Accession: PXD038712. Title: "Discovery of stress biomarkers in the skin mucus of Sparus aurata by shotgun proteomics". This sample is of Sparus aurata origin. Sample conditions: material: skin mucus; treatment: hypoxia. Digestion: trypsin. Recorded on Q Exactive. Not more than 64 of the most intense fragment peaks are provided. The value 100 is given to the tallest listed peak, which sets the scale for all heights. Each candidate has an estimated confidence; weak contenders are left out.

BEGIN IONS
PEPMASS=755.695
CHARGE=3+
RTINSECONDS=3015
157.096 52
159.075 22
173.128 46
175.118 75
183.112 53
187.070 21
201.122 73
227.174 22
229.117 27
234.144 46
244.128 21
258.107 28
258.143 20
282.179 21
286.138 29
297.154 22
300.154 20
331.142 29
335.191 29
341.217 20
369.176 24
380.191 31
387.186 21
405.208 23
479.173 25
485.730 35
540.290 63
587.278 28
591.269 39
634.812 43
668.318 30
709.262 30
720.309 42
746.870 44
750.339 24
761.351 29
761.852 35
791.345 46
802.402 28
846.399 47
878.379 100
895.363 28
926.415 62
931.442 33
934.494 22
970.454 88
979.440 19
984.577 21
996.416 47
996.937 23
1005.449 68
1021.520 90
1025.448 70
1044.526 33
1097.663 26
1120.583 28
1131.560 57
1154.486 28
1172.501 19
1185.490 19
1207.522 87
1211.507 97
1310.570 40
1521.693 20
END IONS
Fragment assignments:
157.096 → b2
234.144 → y2
258.143 → int(VGT)
300.154 → int(IAD)
331.142 → int(C(cam)GI)
335.191 → y3
587.278 → y5
634.812 → b13-H2O++
668.318 → y11++
750.339 → y6
761.351 → y13++
761.852 → y13++ M+1
846.399 → y15++
926.415 → y16++
979.440 → y8
996.937 → y18-NH3++
1005.449 → y18++
1207.522 → y10
1521.693 → y13
Best match: VGVGTC(cam)GIADKPMTQYHDTSK [0.99]
Elemental formula: C95H153N27O33S2
Calculated mass: 2264.0566 Da
Share of listed intensity explained: 29%
Cleavages seen: 12 of 20
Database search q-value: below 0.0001
Protein: Survival of motor neuron-related-splicing factor 30 (SMNDC1, A0A671UZZ2)
Residues: 207-227
Species: Sparus aurata
Further peaks fit a co-eluting peptide: EIHSLEEVNAVDR/2 at m/z 755.88, with y1 175.118, b3 380.191, y7 802.402, y8 931.442, y9 1044.526, y10 1131.560